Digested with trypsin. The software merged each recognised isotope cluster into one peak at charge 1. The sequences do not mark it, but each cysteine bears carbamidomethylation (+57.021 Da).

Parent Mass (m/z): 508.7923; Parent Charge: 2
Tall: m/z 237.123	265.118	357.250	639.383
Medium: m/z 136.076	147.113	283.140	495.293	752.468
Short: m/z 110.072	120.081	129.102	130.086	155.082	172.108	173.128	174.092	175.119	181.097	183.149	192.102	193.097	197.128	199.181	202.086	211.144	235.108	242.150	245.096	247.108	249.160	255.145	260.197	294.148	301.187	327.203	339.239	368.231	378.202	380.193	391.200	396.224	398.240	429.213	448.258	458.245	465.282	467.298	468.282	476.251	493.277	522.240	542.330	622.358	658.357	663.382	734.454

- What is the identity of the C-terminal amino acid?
  Residue: lysine (K).

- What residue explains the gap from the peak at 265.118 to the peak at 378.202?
  The peaks are 113.084 apart, matching leucine or isoleucine (L/I) with residue mass 113.084.

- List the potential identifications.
  TYLPGQPLK - high

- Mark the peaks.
  147.113 is y1, 260.197 is y2, 357.250 is y3, 542.330 is y5, 639.383 is y6, 752.468 is y7, 265.118 is b2, 378.202 is b3, 129.102 is y1-H2O, 130.086 is y1-NH3, 339.239 is y3-H2O, 467.298 is y4-H2O, 468.282 is y4-NH3, 622.358 is y6-NH3, 247.108 is b2-H2O, 237.123 is a2, 155.082 is internal-PG, 183.149 is internal-LP-CO, 211.144 is internal-LP, 283.140 is internal-PGQ, 380.193 is internal-PGQP, 396.224 is internal-LPGQ, 493.277 is internal-PGQPL, 136.076 is imm(Y)

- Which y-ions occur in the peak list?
  y1, y2, y3, y5, y6 and y7.